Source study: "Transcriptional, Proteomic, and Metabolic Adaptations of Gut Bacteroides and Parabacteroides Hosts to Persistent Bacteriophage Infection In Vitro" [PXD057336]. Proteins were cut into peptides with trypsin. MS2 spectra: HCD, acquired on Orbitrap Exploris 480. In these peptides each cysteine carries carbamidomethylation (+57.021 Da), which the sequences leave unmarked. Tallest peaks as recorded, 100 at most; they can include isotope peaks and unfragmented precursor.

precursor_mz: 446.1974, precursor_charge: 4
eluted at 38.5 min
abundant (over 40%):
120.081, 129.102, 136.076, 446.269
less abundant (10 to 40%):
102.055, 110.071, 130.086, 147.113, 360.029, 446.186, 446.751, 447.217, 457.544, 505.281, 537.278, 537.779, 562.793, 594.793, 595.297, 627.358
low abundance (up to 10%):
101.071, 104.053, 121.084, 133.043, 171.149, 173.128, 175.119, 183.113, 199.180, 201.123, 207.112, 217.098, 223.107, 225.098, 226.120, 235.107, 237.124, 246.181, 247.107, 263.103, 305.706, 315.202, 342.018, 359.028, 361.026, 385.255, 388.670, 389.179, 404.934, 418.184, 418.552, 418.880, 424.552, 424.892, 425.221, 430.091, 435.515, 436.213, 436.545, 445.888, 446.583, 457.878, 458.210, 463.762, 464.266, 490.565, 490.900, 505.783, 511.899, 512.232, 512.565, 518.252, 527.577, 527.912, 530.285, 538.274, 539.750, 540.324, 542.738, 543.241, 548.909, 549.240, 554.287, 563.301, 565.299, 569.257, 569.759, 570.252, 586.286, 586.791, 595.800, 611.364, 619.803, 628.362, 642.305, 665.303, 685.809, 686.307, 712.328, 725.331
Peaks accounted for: 147.113 y1 +K; 246.181 y2 +V; 173.128 y3^2 +V; 505.281 y4 +C; 685.809 y11^2; 457.544 y11^3; 511.899 y12^3 +Y; 129.102 y1-18; 130.086 y1-17; 102.055 imm. E; 104.053 imm. M; 110.071 imm. H; 133.043 imm. C(cam); 136.076 imm. Y; 457.878 y11^3 M+1; 458.210 y11^3 M+2; 512.232 y12^3 M+1; 512.565 y12^3 M+2; 686.307 y11^2 M+1
Shortlist:
- M[+15.9949]TYSHEVEHM[+15.9949]CVVK - 99%
Formula: C74H116N20O25S3
Precursor error: +1.2 ppm
Intensity explained: 26%
Backbone bonds with an ion: 6 of 13
Precursor neutral mass: 1780.760 Da
Order not fixed by the main ion series: M1-T2, S4-M10